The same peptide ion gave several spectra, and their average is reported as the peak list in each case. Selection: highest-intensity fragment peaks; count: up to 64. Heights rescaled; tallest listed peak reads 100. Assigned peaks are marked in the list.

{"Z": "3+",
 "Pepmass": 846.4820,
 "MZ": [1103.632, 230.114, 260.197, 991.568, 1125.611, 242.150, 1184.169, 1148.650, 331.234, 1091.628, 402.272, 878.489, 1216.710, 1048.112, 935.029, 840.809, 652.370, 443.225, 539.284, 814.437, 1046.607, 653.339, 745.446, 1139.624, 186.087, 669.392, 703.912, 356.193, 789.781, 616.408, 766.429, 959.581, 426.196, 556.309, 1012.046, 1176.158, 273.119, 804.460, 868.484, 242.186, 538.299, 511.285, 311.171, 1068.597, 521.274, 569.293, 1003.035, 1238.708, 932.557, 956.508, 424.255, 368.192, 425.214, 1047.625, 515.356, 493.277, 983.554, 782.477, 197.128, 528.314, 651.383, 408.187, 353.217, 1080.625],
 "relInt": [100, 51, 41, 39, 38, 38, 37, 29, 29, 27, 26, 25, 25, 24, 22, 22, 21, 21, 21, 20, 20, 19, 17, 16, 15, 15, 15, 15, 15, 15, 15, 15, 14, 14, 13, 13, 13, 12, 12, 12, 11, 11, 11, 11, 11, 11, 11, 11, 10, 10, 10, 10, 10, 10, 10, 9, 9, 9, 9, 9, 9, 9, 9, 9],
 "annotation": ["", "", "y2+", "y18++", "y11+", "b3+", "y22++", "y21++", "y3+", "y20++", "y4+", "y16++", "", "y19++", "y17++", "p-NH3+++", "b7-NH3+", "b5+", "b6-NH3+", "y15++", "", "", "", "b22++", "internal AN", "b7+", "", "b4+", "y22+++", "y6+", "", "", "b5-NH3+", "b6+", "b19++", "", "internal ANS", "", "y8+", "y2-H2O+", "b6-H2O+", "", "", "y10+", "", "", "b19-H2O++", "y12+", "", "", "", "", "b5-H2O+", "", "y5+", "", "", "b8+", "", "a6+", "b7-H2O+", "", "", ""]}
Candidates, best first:
  GIANSILIKFNQIGSLTETLAAIK with a sodium ion in place of a proton (+21.982 Da) (unlocalised) 0.99
Protein match: Enolase (eno, P0A6P9)

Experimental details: The sample originates from Escherichia coli. The data were collected using HCD fragmentation.